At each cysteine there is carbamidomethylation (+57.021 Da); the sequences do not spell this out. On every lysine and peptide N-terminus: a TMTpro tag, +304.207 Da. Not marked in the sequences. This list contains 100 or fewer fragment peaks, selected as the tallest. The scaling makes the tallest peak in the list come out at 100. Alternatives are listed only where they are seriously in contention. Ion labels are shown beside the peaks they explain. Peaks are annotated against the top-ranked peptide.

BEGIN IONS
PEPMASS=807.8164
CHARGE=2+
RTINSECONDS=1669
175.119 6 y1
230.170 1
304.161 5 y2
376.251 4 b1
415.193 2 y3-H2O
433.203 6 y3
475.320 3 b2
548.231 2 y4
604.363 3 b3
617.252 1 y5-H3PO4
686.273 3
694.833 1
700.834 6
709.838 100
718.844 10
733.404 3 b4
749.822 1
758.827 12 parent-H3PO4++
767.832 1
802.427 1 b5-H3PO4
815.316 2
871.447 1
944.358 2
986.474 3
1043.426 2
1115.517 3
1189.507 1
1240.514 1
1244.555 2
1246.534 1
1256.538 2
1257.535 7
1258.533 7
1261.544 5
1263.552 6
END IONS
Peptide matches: {"AVEES[Phospho]S[Phospho]DEER": "99%"}
Mods: phosphorylation on S5 and phosphorylation on S6; Formula: C52[13C]7H98N14[15N]2O32P2; Error: -0.1 ppm; Cleavages seen: 8 of 9; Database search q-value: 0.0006; Taxon: Homo sapiens; Measured neutral mass: 1613.618 Da

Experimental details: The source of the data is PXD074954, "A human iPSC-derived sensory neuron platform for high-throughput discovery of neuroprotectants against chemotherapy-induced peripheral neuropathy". Sample source (organism): Homo sapiens. Sample details: run type: fraction series; extract: Fe-NTA phosphopeptide enrichment; fraction: 17. Cleaved with trypsin. Data were collected with HCD fragmentation on Orbitrap Ascend.